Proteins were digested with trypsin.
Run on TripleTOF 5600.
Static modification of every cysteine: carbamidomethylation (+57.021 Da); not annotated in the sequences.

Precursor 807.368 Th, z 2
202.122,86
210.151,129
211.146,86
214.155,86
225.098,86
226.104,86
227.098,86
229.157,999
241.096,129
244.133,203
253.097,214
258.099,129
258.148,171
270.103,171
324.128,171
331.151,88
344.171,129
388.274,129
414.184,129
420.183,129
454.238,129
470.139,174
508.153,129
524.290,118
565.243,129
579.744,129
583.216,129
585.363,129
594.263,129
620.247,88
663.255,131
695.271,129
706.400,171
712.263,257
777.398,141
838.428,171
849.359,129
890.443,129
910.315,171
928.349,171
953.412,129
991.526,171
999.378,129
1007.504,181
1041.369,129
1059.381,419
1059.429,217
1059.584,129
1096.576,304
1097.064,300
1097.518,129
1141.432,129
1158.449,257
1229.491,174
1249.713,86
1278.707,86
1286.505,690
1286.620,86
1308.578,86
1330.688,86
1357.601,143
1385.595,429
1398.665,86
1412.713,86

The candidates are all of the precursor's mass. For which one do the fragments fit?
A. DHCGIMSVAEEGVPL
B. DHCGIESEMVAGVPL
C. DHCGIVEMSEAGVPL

B, sequence DHCGIESEMVAGVPL. Counting the matched b and y ions gives 6 for A, 10 for B and 7 for C.

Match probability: 99%
Fragment annotation: [(229.157, "y2"), (253.097, "b2"), (470.139, "b4"), (712.263, "b6"), (928.349, "b8"), (1059.381, "b9"), (1158.449, "b10"), (1229.491, "b11"), (1286.505, "b12"), (1385.595, "b13"), (1041.369, "b9-H2O"), (225.098, "a2")]